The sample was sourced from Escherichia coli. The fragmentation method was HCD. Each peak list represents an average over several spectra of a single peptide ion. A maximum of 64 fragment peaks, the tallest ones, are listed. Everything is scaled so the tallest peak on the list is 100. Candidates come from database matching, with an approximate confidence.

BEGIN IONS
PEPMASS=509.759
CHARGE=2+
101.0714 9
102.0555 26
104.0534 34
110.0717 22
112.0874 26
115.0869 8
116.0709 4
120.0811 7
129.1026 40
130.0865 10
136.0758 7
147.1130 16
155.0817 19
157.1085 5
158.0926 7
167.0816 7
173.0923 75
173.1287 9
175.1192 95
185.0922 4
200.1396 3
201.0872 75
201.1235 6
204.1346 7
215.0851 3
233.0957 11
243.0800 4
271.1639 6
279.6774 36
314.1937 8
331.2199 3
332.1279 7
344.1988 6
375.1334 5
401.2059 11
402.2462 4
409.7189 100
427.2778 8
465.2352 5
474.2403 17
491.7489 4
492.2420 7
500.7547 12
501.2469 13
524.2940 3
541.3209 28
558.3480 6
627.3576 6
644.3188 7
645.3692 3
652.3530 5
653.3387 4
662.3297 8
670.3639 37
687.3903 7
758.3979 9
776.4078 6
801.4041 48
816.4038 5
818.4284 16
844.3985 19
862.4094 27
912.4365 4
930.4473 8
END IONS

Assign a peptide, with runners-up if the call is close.
AEMENLRR
Confidence in the match: very high
Also possible: none found

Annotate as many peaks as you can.
mz,ion
102.06,immonium E
104.05,immonium M
112.09,immonium R-17
157.11,y1-18
158.09,y1-17
173.09,a2
175.12,y1
201.09,b2
271.16,y4-17(2+)
279.68,y4(2+)
314.19,y2-17
331.22,y2
332.13,b3
344.20,y5(2+)
375.13,int MEN
401.21,y6-17(2+)
409.72,y6(2+)
427.28,y3-17
465.24,y7-18(2+)
474.24,y7(2+)
500.75,precursor-18(2+)
501.25,precursor-17(2+)
541.32,y4-17
558.35,y4
670.36,y5-17
687.39,y5
801.40,y6-17
816.40,a7
818.43,y6
844.40,b7
930.45,y7-17